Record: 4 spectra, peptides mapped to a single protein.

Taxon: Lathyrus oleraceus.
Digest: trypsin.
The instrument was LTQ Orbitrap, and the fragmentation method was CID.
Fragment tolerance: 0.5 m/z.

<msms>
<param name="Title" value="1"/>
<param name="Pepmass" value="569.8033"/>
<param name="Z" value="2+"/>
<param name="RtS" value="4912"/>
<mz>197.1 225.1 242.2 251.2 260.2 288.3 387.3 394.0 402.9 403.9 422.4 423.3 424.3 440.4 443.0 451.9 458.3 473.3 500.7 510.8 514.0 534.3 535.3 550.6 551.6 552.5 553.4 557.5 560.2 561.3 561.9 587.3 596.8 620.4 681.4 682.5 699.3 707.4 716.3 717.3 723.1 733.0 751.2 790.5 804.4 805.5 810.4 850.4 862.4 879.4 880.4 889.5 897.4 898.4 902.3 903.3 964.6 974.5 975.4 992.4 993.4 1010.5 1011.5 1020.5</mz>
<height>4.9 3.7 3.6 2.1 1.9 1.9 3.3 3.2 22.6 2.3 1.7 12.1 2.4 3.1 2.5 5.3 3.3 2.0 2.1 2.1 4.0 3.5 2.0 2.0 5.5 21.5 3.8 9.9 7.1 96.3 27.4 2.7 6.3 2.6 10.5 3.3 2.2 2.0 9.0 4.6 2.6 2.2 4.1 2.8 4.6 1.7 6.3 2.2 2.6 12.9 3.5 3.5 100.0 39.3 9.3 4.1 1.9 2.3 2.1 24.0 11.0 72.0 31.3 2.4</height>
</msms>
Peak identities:
m/z 260.2: y2
m/z 423.3: y3
m/z 552.5: y4
m/z 681.4: y5
m/z 810.4: y6
m/z 897.4: y7
m/z 1010.5: y8
m/z 458.3: b4
m/z 587.3: b5
m/z 716.3: b6
m/z 879.4: b7
m/z 992.4: b8
m/z 534.3: y4-H2O
m/z 225.1: b2-NH3
m/z 699.3: b6-NH3
m/z 862.4: b7-NH3
m/z 974.5: b8-H2O
m/z 424.3: y3 isotope
m/z 553.4: y4 isotope
m/z 682.5: y5 isotope
m/z 717.3: b6 isotope
m/z 898.4: y7 isotope
m/z 1011.5: y8 isotope
Suggested sequence: KISEEEYIK
Chance of being right: 99%

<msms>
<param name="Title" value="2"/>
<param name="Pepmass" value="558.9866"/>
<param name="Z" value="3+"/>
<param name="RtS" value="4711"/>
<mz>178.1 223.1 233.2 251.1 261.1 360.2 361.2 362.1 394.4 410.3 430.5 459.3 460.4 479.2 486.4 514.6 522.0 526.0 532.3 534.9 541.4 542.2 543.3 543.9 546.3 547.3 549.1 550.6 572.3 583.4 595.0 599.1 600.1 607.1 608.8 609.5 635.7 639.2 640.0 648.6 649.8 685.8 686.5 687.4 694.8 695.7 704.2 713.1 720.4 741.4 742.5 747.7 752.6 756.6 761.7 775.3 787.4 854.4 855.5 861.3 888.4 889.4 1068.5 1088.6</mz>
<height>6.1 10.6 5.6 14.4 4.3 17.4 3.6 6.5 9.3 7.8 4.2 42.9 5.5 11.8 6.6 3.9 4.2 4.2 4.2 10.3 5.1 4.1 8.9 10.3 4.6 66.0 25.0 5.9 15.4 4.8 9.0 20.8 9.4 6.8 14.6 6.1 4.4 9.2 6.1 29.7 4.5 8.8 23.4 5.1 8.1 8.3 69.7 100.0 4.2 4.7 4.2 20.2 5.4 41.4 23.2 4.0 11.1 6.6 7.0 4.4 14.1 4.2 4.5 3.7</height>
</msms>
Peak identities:
m/z 360.2: y4
m/z 459.3: y5
m/z 572.3: y6
m/z 686.5: y7
m/z 787.4: y8
m/z 394.4: y8++
m/z 1068.5: y11
m/z 534.9: y11++
m/z 599.1: y12++
m/z 648.6: y13++
m/z 713.1: y14++
m/z 756.6: y15++
m/z 251.1: b2
m/z 479.2: b4
m/z 775.3: b7
m/z 888.4: b8
m/z 608.8: b11++
m/z 233.2: b2-H2O
m/z 362.1: b3-H2O
m/z 543.3: b10-H2O++
m/z 720.4: b14-H2O++
m/z 223.1: a2
m/z 704.2: b6 or y14-H2O++
m/z 361.2: y4 isotope
m/z 460.4: y5 isotope
m/z 687.4: y7 isotope
m/z 889.4: b8 isotope
Suggested sequence: YSEVKPALTNLVAAAK
Chance of being right: 99%

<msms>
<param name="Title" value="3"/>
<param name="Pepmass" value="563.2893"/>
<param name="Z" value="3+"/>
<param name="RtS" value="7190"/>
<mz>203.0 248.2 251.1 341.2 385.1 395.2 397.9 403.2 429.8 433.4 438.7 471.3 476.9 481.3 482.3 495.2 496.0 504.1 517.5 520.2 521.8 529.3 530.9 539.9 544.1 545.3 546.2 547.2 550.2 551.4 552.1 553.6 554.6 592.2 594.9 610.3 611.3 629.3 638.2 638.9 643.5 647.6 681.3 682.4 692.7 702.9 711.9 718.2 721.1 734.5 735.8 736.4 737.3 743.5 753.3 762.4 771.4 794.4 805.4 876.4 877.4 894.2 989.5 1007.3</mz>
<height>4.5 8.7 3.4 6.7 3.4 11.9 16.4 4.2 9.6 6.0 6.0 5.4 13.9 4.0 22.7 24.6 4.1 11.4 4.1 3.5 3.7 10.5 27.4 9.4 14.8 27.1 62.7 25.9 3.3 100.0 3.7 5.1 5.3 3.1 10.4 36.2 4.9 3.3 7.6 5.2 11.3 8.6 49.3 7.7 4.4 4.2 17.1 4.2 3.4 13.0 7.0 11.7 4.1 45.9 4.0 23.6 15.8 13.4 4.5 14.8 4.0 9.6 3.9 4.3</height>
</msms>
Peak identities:
m/z 248.2: y2
m/z 395.2: y3
m/z 482.3: y4
m/z 610.3: y5
m/z 681.3: y6
m/z 341.2: y6++
m/z 794.4: y7
m/z 397.9: y7++
m/z 433.4: y8++
m/z 476.9: y9++
m/z 643.5: y11++
m/z 743.5: y13++
m/z 203.0: b2
m/z 403.2: b4
m/z 550.2: b5
m/z 736.4: b6
m/z 539.9: b10++
m/z 647.6: b12++
m/z 771.4: b14++
m/z 592.2: y5-H2O
m/z 734.5: y13-H2O++
m/z 385.1: b4-H2O
m/z 718.2: b6-H2O
m/z 805.4: b7-H2O
m/z 876.4: b8-H2O
m/z 438.7: b8-H2O++
m/z 989.5: b9-H2O
m/z 495.2: b9-H2O++
m/z 530.9: b10-H2O++
m/z 594.9: b11-H2O++
m/z 711.9: b13-H2O++
m/z 762.4: b14-H2O++
m/z 611.3: y5 isotope
m/z 682.4: y6 isotope
m/z 737.3: b6 isotope
m/z 877.4: b8-H2O isotope
Suggested sequence: AMTVFWSALAQSFTK
Chance of being right: 99%

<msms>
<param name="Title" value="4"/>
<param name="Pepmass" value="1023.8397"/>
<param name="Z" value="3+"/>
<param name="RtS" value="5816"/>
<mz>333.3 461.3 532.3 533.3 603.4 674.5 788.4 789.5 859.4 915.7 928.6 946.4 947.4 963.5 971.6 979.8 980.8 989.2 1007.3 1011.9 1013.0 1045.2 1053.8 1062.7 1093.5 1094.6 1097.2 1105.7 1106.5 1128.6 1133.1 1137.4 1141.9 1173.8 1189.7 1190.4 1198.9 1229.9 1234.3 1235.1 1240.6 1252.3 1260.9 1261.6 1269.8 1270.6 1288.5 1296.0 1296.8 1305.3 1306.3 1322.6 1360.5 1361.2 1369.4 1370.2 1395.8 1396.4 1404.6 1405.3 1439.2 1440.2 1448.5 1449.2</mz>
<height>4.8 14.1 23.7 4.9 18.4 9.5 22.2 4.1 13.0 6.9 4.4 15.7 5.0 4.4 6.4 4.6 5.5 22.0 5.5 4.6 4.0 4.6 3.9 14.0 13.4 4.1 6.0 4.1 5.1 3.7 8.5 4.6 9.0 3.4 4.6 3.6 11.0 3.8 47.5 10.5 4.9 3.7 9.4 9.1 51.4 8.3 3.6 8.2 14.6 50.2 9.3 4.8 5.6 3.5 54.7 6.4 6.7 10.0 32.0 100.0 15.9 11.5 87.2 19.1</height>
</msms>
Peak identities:
m/z 333.3: y3
m/z 461.3: y4
m/z 532.3: y5
m/z 603.4: y6
m/z 674.5: y7
m/z 788.4: y8
m/z 859.4: y9
m/z 946.4: y10
m/z 1093.5: y11
m/z 1240.6: y12
m/z 971.6: y19++
m/z 1045.2: y20++
m/z 1137.4: y22++
m/z 1128.6: b11
m/z 915.7: b18++
m/z 989.2: b19++
m/z 1062.7: b20++
m/z 1141.9: b22++
m/z 1198.9: b23++
m/z 1234.3: b24++
m/z 1269.8: b25++
m/z 1305.3: b26++
m/z 1369.4: b27++
m/z 1404.6: b28++
m/z 1448.5: b29++
m/z 963.5: b10-H2O
m/z 1189.7: b23-H2O++
m/z 1296.0: b26-H2O++
m/z 1395.8: b28-H2O++
m/z 1439.2: b29-H2O++
m/z 1133.1: b22-NH3++ or b22-H2O++
m/z 1260.9: b25-H2O++ or b25-NH3++
m/z 533.3: y5 isotope
m/z 789.5: y8 isotope
m/z 947.4: y10 isotope
m/z 1094.6: y11 isotope
Suggested sequence: VVEVNALANAFSGNKDEAFFSANAAAQASR
Chance of being right: 99%

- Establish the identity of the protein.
  5-methyltetrahydropteroyltriglutamate--homocysteine S-methyltransferase (KIW84_032937, A0A068LJH6, Pisum sativum).

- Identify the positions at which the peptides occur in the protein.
  VVEVNALANAFSGNKDEAFFSANAAAQASR (358-387), KISEEEYIK (457-465), AMTVFWSALAQSFTK (537-551), YSEVKPALTNLVAAAK (740-755).

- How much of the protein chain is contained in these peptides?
  The peptides include 70 of the 763 residues of the protein (9%).